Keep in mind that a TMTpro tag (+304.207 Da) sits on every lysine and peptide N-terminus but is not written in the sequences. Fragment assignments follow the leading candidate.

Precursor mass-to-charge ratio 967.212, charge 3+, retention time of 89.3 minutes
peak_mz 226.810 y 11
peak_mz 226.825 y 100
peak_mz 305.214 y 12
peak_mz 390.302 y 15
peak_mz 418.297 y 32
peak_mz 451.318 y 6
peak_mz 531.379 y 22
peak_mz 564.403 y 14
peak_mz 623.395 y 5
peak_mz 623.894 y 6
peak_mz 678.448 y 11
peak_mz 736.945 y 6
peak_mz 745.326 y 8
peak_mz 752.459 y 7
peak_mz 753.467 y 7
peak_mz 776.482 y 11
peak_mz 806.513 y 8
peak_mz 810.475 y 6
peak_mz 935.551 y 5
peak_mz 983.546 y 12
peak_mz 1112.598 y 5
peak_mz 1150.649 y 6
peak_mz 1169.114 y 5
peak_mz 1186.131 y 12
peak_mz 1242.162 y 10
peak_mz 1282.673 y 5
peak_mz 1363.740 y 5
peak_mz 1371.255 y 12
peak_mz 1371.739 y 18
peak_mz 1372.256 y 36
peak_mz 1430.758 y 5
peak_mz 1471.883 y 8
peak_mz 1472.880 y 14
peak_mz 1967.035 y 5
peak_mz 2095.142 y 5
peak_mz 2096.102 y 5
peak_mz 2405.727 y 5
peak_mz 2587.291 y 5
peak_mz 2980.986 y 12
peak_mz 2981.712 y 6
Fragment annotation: y(1) +K at 451.318 | y(2) +L at 564.403 | y(4) +PD at 776.482 | y(8)^2 at 623.395 | y(10) +PE at 1471.883 | b(1) +I at 418.297 | b(2) +L at 531.379 | b(3) +F at 678.448 | b(4) +Q at 806.513 | b(5) +E at 935.551 | b(8) +TGG at 1150.649 | a(1) at 390.302 | intact tag at 305.214 | y(8)^2 iso1 at 623.894 | y(10) iso1 at 1472.880
Sequence: ILFQETGGMFPELVTRPDLK (confidence 0.99)
Formula: C121[13C]14H217N27[15N]4O36S | Theoretical neutral mass: 2898.6174 Da | Explained intensity: 36% | Cleavages seen: 11 of 19 | From protein: Putative GTP cyclohydrolase, riboflavin biosynthesis (Bd1533, Q6MMU0) | Organism: Bdellovibrio bacteriovorus | Residues whose order the peaks leave open: T6-G8, M9-F10, P11-E12, L13-R16, P17-D18

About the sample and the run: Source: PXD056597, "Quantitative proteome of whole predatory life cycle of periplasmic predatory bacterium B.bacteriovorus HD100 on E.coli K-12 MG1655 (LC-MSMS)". The sample is from Bdellovibrio bacteriovorus HD100. Conditions of this sample: strain: HD100 and K-12 MG1655; material: cell pellet; genotype: wild type; medium: Ca/HEPES buffer. The digest was prepared with trypsin. Spectrometer: Orbitrap Fusion Lumos.